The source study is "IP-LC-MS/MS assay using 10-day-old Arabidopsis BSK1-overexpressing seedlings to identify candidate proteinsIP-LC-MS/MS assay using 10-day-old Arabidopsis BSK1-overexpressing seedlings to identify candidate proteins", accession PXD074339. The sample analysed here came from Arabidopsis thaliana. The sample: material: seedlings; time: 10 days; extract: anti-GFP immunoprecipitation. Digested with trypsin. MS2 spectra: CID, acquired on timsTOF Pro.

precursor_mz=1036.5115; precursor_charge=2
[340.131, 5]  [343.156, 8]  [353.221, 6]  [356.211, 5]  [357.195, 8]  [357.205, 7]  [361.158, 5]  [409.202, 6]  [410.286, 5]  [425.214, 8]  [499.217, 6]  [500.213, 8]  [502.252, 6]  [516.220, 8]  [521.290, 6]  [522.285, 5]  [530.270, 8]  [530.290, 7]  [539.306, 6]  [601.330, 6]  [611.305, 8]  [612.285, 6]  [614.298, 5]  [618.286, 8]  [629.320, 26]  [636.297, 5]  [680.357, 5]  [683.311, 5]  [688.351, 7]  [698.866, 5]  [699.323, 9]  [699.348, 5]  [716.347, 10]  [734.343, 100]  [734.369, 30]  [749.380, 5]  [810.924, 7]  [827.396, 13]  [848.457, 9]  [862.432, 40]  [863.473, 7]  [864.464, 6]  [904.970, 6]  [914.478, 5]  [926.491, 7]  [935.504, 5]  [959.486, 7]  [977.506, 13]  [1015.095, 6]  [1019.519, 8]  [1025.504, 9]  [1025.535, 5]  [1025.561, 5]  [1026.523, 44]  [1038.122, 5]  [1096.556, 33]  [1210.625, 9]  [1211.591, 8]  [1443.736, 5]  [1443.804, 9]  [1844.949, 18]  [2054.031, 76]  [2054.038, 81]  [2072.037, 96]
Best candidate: QVQC[+57.0215]ISFIAYKPPSFTDA (good, 90%)
PTMs: carbamidomethylation on C4; Molecular formula: C95H142N22O28S; Precursor error: -0.0 ppm; Cleavages seen: 7 of 17; Neutral mass: 2071.008 Da; Stretches of unproven order: Q1-C4, F7-I8, P12-A18
Peaks accounted for:
734.343  y7
2072.037  parent
862.432  y8
1096.556  y10
629.320  b5
716.347  b6
699.323  b6-NH3
1025.504  y9
1210.625  b10
530.270  internal-PPSFT
611.305  b5-H2O
516.220  b4
959.486  b8-NH3
688.351  a6
612.285  b5-NH3
1443.736  y13
361.158  internal-C[+57.0215]IS